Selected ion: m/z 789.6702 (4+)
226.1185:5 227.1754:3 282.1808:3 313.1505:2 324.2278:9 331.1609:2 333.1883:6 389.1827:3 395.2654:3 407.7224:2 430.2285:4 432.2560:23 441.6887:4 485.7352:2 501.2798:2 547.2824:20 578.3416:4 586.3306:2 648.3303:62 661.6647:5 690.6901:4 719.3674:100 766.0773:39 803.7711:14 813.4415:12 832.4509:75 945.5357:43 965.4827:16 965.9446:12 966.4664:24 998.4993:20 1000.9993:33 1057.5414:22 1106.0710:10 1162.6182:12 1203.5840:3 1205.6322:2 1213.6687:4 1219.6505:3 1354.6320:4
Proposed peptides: {"SQPERDWVLNEFRSGKAPILIATDVASR": 0.90}
Theoretical neutral mass: 3154.6523 Da
Error: -0.2 ppm
Matched intensity: 72%
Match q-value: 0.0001
Precursor neutral mass: 3154.652 Da
Order taken from the database: S1-P3, E4-E11, F12-K16, P18-I19, A26-R28
Annotated peaks: 333.19 y3 | 432.26 y4 | 547.28 y5 | 648.33 y6 | 719.37 y7 | 832.45 y8 | 945.54 y9 | 578.34 y11 2+ | 313.15 b3 | 1354.63 b11 | 965.48 b16 2+ | 1001.00 b17 2+ | 1106.07 b19 2+ | 1162.62 b20 2+ | 407.72 y8-H2O 2+ | 1213.67 y22-NH3 2+ | 441.69 b7-NH3 2+ | 226.12 int QP | 227.18 int IL | 282.18 int API | 324.23 int PIL | 395.27 int APIL

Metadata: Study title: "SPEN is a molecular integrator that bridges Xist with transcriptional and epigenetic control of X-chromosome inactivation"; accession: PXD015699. The sample derives from Mus musculus. Digestion enzyme: trypsin. The fragmentation method was HCD, and the measurements were made on Q Exactive HF-X.